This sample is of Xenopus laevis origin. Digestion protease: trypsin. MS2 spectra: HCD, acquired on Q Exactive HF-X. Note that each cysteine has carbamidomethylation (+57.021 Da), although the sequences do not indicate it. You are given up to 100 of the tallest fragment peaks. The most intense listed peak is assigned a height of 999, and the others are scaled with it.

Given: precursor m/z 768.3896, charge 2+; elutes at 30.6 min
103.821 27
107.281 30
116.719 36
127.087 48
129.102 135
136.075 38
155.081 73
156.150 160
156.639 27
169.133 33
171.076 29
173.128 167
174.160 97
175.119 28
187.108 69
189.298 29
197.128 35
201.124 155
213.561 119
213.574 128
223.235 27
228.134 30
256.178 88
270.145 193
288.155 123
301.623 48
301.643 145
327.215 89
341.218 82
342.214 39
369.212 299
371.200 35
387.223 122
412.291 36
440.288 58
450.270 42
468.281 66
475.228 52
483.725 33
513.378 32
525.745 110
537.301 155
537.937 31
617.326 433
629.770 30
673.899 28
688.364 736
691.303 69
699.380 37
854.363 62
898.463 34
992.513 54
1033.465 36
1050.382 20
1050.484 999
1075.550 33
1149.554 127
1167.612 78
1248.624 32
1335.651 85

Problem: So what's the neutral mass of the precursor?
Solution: 1534.765 Da, the result of (m/z minus 1.00728) times 2.

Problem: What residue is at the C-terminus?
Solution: Arginine, written R.

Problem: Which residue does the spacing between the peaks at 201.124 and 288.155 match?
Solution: Subtraction gives 87.031, which matches the residue mass of serine (S) (87.032).

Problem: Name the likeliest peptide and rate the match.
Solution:
- TVSVVPVYSEGEGGR (99%)

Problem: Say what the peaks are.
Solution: y10+ = 1050.48, b4-H2O+ = 369.21, b3-H2O+ = 270.15, a2+ = 173.13, b2+ = 201.12, y11+ = 1149.55, b3+ = 288.16, b4+ = 387.22, y10++ = 525.75, y13+ = 1335.65, y7+ = 691.30, internal-VS = 187.11, b5-H2O+ = 468.28, y8+ = 854.36, y5+ = 475.23, imm Y = 136.08, y10-NH3+ = 1033.47, internal-VP = 197.13, internal-VP-CO = 169.13, y12+ = 1248.62, y1+ = 175.12

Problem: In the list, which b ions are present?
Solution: b2, b3 and b4.

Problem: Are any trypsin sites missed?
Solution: No site was missed.